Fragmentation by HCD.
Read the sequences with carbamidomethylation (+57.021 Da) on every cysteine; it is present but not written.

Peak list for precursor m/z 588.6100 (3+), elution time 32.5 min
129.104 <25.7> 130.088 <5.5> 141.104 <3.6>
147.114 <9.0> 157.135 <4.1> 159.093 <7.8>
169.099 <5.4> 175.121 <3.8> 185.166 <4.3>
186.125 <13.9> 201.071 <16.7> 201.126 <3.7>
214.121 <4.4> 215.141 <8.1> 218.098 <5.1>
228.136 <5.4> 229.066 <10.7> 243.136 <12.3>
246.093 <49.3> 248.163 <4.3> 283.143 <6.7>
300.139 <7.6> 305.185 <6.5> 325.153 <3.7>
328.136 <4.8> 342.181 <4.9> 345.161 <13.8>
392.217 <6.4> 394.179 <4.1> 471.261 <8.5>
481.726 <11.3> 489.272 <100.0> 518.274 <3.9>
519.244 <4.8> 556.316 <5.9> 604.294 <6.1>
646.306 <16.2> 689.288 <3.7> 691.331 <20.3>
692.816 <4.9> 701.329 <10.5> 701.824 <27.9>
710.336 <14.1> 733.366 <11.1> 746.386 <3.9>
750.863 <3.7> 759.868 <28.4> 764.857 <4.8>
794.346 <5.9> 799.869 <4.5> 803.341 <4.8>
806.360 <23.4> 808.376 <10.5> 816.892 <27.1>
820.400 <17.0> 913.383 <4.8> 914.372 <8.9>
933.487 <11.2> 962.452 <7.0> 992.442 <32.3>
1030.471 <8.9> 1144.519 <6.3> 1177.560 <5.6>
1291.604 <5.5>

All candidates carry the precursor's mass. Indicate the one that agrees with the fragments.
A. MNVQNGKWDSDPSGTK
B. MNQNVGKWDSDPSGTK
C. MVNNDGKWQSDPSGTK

A, i.e. MNVQNGKWDSDPSGTK.

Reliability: firm, 99%
Peak annotations: 147.114 y1; 248.163 y2; 305.185 y3; 392.217 y4; 489.272 y5; 604.294 y6; 691.331 y7; 806.360 y8; 992.442 y9; 1177.560 y11; 1291.604 y12; 646.306 y12++; 710.336 y13++; 759.868 y14++; 816.892 y15++; 246.093 b2; 345.161 b3; 129.104 y1-H2O; 130.088 y1-NH3; 471.261 y5-H2O; 701.329 y13-H2O++; 701.824 y13-NH3++; 750.863 y14-H2O++; 808.376 y15-NH3++; 229.066 b2-NH3; 328.136 b3-NH3; 218.098 a2; 186.125 int(GK); 214.121 int(NV); 228.136 int(VQ); 342.181 int(NVQ); 159.093 Imm-W